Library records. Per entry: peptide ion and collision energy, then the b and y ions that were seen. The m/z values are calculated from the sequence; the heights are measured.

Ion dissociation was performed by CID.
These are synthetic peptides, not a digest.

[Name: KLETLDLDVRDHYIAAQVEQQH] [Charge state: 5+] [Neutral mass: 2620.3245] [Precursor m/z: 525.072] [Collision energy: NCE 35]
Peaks
	236.642 = 1 <b(4)++>
	320.656 = 1 <y(5)++>
	350.697 = 1 <b(6)++>
	371.229 = 1 <b(3)+>
	384.685 = 1 <y(6)++>
	407.239 = 1 <b(7)++>
	420.204 = 1 <y(7)++>
	433.570 = 1 <b(11)+++>
	441.886 = 1 <y(11)+++>
	455.723 = 1 <y(8)++>
	464.753 = 1 <b(8)++>
	479.256 = 1 <b(12)+++>
	480.229 = 1 <y(12)+++>
	514.287 = 1 <b(9)++>
	532.262 = 1 <y(13)+++>
	541.237 = 21 <y(4)+>
	571.305 = 2 <b(14)+++>
	593.796 = 1 <y(10)++>
	603.627 = 1 <y(15)+++>
	640.305 = 12 <y(5)+>
	641.322 = 5 <y(16)+++>
	661.350 = 53 <b(17)+++>
	662.326 = 100 <y(11)++>
	679.664 = 5 <y(17)+++>
	700.388 = 3 <b(6)+>
	717.359 = 1 <y(18)+++>
	718.381 = 2 <b(12)++>
	719.839 = 1 <y(12)++>
	751.042 = 1 <y(19)+++>
	768.363 = 1 <y(6)+>
	780.073 = 1 <b(20)+++>
	794.056 = 1 <y(20)+++>
	799.912 = 1 <b(13)++>
	813.472 = 1 <b(7)+>
	831.750 = 1 <y(21)+++>
	839.401 = 1 <y(7)+>
	847.424 = 1 <y(14)++>
	856.454 = 3 <b(14)++>
	891.973 = 2 <b(15)++>
	910.438 = 1 <y(8)+>
	927.491 = 5 <b(16)++>
	928.499 = 6 <b(8)+>
	961.479 = 1 <y(16)++>
	991.521 = 5 <b(17)++>
	1018.993 = 1 <y(17)++>
	1023.522 = 1 <y(9)+>
	1027.567 = 1 <b(9)+>
	1041.055 = 1 <b(18)++>
	1075.535 = 1 <y(18)++>
	1105.576 = 1 <b(19)++>
	1169.605 = 1 <b(20)++>
	1183.668 = 1 <b(10)+>
	1233.635 = 1 <b(21)++>
	1298.695 = 1 <b(11)+>
	1594.772 = 1 <y(13)+>
END

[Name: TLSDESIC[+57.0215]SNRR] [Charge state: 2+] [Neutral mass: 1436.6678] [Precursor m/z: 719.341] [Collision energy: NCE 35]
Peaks
	215.139 = 1 <b(2)+>
	302.171 = 1 <b(3)+>
	331.220 = 1 <y(2)+>
	403.208 = 3 <y(6)++>
	417.198 = 1 <b(4)+>
	445.263 = 2 <y(3)+>
	446.725 = 39 <y(7)++>
	511.246 = 100 <y(8)++>
	532.295 = 3 <y(4)+>
	546.241 = 2 <b(5)+>
	568.759 = 9 <y(9)++>
	612.275 = 12 <y(10)++>
	632.285 = 4 <b(11)++>
	633.273 = 3 <b(6)+>
	668.817 = 4 <y(11)++>
	692.326 = 9 <y(5)+>
	746.357 = 1 <b(7)+>
	805.410 = 1 <y(6)+>
	892.442 = 2 <y(7)+>
	906.387 = 1 <b(8)+>
	993.419 = 1 <b(9)+>
	1021.484 = 1 <y(8)+>
	1107.462 = 1 <b(10)+>
	1136.511 = 2 <y(9)+>
	1223.543 = 1 <y(10)+>
	1263.563 = 6 <b(11)+>
	1336.627 = 1 <y(11)+>
END

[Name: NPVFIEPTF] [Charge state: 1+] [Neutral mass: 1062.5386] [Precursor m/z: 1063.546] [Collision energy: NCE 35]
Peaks
	311.171 = 3 <b(3)+>
	364.187 = 7 <y(3)+>
	458.240 = 16 <b(4)+>
	493.229 = 5 <y(4)+>
	571.324 = 21 <b(5)+>
	606.313 = 2 <y(5)+>
	700.366 = 100 <b(6)+>
	753.382 = 10 <y(6)+>
	797.419 = 3 <b(7)+>
	852.450 = 3 <y(7)+>
	898.467 = 9 <b(8)+>
	949.503 = 7 <y(8)+>
END

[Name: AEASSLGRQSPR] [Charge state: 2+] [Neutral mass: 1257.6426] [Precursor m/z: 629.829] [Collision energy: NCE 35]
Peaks
	201.087 = 3 <b(2)+>
	272.124 = 6 <b(3)+>
	272.172 = 6 <y(2)+>
	350.696 = 1 <y(6)++>
	359.156 = 4 <b(4)+>
	359.204 = 4 <y(3)+>
	407.238 = 2 <y(7)++>
	446.188 = 1 <b(5)+>
	450.730 = 2 <b(9)++>
	450.754 = 2 <y(8)++>
	487.262 = 7 <y(4)+>
	494.246 = 2 <b(10)++>
	494.270 = 2 <y(9)++>
	529.789 = 100 <y(10)++>
	559.272 = 1 <b(6)+>
	594.310 = 2 <y(11)++>
	643.363 = 1 <y(5)+>
	700.385 = 2 <y(6)+>
	772.395 = 6 <b(8)+>
	813.469 = 1 <y(7)+>
	900.453 = 4 <b(9)+>
	900.501 = 4 <y(8)+>
	987.485 = 9 <b(10)+>
	987.533 = 9 <y(9)+>
	1058.570 = 1 <y(10)+>
	1084.538 = 1 <b(11)+>
END